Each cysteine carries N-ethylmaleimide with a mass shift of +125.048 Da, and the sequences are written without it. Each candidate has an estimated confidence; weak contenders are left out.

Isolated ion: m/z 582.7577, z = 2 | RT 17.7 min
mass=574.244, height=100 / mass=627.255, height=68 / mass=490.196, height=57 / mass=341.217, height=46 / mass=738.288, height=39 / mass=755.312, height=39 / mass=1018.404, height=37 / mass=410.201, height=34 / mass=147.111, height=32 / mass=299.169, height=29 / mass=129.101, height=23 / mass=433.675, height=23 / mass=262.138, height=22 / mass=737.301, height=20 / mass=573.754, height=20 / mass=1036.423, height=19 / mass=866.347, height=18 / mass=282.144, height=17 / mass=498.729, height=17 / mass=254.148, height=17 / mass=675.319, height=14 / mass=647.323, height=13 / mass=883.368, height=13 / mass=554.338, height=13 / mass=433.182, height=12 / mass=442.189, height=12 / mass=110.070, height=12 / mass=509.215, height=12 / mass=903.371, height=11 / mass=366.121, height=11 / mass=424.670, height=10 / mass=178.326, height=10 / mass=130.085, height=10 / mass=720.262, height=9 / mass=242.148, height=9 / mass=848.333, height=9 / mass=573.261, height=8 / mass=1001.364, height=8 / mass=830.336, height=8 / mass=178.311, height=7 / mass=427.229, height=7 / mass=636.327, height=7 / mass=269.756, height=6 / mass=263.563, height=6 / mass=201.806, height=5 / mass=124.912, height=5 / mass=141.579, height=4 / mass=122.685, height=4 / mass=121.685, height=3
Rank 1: (pyro)-QGLQQHCDK, probability 99%
Modified residues: cyclisation to pyroglutamate on the N-terminus | Theoretical neutral mass: 1163.5030 Da | Neutral mass: 1163.501 Da | Order not fixed by the main ion series: Q1-G2
Ion assignments: prec-NH3^2+ 574.244, y(4) 627.255, y(3) 490.196, y(5)-NH3 738.288, y(5) 755.312, b(8) 1018.404, b(4) 410.201, y(1) 147.111, internal-GLQ 299.169, y(1)-H2O 129.101, y(6)-NH3^2+ 433.675, y(2) 262.138, y(5)-H2O 737.301, prec-H2O^2+ 573.754, y(6)-NH3 866.347, b(3) 282.144, y(7)^2+ 498.729, a(3) 254.148, b(6) 675.319, a(6) 647.323, y(6) 883.368, y(6)-H2O^2+ 433.182, y(6)^2+ 442.189, imm H 110.070, b(7) 903.371, internal-HC 366.121, y(1)-NH3 130.085, internal-LQ 242.148, b(8)-NH3 1001.364, internal-GLQQ 427.229

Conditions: The study's record names Yarrowia lipolytica and Rhodotorula toruloides. Recorded for this sample: strain: IFO0880; material: cells; method: label-free data-dependent acquisition, Orbitrap Fusion Lumos. Digestion enzyme: trypsin. Peptide fragmentation: HCD.